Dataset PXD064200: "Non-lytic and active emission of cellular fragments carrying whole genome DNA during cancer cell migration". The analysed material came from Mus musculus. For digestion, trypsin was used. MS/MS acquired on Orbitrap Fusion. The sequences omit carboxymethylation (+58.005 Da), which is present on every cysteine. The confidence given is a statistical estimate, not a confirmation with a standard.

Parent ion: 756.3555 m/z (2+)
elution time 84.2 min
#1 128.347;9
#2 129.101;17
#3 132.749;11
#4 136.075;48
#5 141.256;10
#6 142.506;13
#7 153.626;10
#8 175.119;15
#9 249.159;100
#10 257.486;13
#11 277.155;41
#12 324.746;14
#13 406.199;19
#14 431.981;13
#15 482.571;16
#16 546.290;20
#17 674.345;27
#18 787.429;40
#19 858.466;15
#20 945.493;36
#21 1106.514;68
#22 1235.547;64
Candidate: YLECSALQQDGVK - 99%
Elemental formula: C64H102N16O24S
Mass error: -0.6 ppm
Matched intensity: 80%
Backbone bonds with an ion: 7 of 12
From protein: Rho-related GTP-binding protein RhoG (Rhog, P84096)
Species: Mus musculus
Measured neutral mass: 1510.696 Da
Order taken from the database: Y1-L2, Q9-K13
Assignments:
129.101 → y1-H2O
136.075 → immonium Y
249.159 → a2
277.155 → b2
406.199 → b3
546.290 → y5
674.345 → y6
787.429 → y7
858.466 → y8
945.493 → y9
1106.514 → y10
1235.547 → y11